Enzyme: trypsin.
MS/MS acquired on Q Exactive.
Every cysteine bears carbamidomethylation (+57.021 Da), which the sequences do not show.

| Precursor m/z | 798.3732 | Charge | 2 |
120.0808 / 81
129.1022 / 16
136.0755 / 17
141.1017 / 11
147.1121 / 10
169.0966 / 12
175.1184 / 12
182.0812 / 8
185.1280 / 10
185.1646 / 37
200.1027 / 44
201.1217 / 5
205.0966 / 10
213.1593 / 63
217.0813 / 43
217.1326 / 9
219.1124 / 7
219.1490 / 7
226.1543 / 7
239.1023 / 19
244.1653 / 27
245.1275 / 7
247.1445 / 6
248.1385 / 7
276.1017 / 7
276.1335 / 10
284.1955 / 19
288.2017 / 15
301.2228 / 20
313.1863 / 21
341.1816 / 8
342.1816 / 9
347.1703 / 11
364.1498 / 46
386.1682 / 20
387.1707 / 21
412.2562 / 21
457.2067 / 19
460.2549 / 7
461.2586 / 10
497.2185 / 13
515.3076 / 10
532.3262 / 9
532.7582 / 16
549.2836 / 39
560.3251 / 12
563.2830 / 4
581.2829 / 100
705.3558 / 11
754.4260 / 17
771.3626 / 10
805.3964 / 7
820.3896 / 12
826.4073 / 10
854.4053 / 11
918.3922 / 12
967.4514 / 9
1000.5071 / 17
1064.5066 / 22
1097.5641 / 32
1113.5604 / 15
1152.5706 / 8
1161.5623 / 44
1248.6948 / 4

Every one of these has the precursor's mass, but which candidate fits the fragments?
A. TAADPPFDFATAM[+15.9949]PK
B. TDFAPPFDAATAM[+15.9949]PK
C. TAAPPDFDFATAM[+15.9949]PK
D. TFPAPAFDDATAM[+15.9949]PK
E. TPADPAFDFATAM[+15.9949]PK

TDFAPPFDAATAM[+15.9949]PK, choice B. The b and y ions that match come to 3 for A, 12 for B, 4 for C, 3 for D and 3 for E.

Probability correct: 0.99
Peaks accounted for:
m/z 147.1121: y1+
m/z 244.1653: y2+
m/z 563.2830: y5+
m/z 705.3558: y7+
m/z 820.3896: y8+
m/z 967.4514: y9+
m/z 1064.5066: y10+
m/z 532.7582: y10++
m/z 1161.5623: y11+
m/z 581.2829: y11++
m/z 217.0813: b2+
m/z 364.1498: b3+
m/z 129.1022: y1-H2O+
m/z 226.1543: y2-H2O+
m/z 1000.5071: y10-CH4SO+
m/z 1097.5641: y11-CH4SO+
m/z 549.2836: y11-CH4SO++
m/z 342.1816: int. PPF
m/z 457.2067: int. PPFD
m/z 120.0808: Imm-F